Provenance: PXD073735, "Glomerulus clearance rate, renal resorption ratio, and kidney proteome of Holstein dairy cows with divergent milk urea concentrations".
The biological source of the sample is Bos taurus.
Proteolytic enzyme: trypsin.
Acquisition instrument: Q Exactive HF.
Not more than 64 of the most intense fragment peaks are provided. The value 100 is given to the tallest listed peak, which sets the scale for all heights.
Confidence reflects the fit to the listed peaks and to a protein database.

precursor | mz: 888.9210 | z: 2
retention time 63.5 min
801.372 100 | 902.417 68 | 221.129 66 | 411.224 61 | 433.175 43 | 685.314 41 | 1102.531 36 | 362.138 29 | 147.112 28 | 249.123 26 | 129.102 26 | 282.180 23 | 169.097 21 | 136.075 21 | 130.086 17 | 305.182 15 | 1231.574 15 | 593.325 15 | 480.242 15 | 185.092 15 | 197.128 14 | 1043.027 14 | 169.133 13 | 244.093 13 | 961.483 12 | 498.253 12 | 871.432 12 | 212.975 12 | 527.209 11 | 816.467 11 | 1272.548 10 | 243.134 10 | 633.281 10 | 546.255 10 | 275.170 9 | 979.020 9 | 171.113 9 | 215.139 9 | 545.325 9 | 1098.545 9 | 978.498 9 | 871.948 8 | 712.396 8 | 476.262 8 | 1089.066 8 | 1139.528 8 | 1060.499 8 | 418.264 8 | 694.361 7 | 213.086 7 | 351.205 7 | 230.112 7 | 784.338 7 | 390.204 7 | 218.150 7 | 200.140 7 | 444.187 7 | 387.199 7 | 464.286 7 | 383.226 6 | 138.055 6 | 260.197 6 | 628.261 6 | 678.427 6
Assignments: y1 +K at 147.112; y2 +Q at 275.170; y5 +NED at 633.281; y7 +PA at 801.372; y8 +T at 902.417; y10 +SI at 1102.531; y11 +E at 1231.574; b3 +C(+47.98)IP at 362.138; b4 +A at 433.175; b5 +L at 546.255; y1-18 at 129.102; y1-17 at 130.086; y7-17 at 784.338; internal IPA at 282.180; internal ITPA at 383.226; internal PALE at 411.224; internal PALES at 498.253; internal PANED at 527.209
Best match: C(+47.98)IPALESITPANEDQK
Reliability: good
Chemical formula: C73H121N19O30S | Theoretical neutral mass: 1775.8247 Da | Error: +1.5 ppm | Explained intensity: 48% | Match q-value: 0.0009 | Observed mass: 1775.827 Da | Order not fixed by the main ion series: C1-P3, S7-I8, P10-A11, N12-D14